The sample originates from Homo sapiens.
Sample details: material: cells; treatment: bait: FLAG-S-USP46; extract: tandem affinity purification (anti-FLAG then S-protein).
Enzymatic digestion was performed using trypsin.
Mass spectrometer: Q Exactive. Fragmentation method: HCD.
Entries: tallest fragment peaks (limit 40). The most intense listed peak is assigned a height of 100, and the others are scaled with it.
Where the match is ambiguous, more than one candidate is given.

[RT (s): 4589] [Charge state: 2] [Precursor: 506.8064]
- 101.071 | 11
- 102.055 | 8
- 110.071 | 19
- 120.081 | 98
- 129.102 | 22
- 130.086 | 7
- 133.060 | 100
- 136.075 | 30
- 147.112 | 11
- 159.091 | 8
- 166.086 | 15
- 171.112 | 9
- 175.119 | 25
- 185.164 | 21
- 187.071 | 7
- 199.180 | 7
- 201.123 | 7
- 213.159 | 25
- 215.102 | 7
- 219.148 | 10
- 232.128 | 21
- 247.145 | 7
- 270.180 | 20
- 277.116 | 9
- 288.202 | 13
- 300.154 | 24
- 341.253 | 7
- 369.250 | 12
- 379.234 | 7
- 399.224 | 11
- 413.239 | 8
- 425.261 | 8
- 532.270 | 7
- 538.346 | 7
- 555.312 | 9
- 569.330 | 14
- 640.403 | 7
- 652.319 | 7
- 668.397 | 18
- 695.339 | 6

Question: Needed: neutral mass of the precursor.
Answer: A neutral mass of 1011.598 Da follows from (m/z − 1.00728) × 2.

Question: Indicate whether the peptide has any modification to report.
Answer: Nope.

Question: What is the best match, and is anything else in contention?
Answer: IGELVGVLVN
Assignment confidence: 99%

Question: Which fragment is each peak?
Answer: y1 +N (133.060), y2 +V (232.128), b2 +IG (171.112), b3 +E (300.154), b4 +L (413.239), b6 +VG (569.330), b7 +V (668.397), y2-NH3 (215.102), a7 (640.403), int. LVG (270.180), int. LVGV (369.250), int. GELV (399.224), imm E (102.055)

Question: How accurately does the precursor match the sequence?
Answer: The theoretical m/z is 506.8055, which gives an error of +1.8 ppm.